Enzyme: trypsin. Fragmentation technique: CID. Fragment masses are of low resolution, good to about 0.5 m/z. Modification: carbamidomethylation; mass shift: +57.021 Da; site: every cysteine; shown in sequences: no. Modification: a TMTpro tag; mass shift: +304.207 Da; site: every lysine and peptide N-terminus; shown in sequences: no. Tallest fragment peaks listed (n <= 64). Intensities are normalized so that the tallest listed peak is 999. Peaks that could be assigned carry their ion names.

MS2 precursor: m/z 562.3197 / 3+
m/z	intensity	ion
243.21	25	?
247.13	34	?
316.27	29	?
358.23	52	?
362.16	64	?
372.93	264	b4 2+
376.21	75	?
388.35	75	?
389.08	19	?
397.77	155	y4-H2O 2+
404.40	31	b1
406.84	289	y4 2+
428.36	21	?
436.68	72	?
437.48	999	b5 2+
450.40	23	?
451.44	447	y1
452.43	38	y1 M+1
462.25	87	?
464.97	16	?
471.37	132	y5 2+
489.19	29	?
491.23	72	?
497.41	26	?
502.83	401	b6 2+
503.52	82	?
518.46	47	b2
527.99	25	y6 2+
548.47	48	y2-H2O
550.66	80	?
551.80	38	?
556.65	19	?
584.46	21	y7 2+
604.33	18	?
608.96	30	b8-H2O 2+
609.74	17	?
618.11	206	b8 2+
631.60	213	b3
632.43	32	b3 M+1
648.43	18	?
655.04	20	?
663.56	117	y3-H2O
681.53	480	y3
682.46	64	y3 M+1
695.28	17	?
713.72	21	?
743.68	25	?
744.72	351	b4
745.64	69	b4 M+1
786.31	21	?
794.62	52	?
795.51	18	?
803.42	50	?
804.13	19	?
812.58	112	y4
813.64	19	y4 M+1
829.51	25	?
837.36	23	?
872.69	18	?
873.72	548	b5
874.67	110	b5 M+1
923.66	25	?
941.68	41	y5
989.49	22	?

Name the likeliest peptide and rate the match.
1) VNLLEMDDK (confidence 0.99)

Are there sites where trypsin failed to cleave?
Zero.

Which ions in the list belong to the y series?
y1, y3, y4, y5, y6 and y7.

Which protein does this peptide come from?
Serine/threonine-protein kinase Chk1 (CHEK1, O14757), residues 428 to 436.

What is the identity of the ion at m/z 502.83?
That peak, m/z 502.83, is b6 2+: the first 6 residues (VNLLEM), charge 2+.